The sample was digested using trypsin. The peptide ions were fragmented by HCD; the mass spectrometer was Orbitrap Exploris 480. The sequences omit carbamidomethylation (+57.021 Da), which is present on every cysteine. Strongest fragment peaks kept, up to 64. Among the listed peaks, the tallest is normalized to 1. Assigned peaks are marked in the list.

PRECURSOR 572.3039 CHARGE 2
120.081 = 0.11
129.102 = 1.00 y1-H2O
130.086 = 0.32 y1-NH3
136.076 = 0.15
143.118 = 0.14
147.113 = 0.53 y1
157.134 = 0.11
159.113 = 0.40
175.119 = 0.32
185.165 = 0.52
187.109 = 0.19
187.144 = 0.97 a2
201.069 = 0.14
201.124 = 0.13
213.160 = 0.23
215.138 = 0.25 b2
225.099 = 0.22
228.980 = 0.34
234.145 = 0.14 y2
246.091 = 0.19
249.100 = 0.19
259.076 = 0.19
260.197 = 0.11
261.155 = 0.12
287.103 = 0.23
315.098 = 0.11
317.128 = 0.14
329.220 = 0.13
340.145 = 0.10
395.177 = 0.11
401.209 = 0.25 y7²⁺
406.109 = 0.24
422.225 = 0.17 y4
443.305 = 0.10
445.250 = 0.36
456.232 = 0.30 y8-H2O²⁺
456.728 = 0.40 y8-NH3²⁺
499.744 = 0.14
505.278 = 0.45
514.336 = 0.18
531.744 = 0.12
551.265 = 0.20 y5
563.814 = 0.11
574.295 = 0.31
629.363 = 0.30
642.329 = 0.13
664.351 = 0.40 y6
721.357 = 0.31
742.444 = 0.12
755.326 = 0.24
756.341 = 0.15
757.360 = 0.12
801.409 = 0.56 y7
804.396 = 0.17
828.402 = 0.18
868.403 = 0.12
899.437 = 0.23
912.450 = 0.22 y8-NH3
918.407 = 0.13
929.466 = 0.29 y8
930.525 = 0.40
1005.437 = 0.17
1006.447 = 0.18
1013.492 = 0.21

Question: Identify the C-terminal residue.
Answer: K (lysine).

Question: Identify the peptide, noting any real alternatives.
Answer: TLQHIETSSK - 0.99

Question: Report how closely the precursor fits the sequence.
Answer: By calculation the m/z is 572.3039, which means an error of +0.1 ppm.

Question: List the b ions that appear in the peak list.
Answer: b2.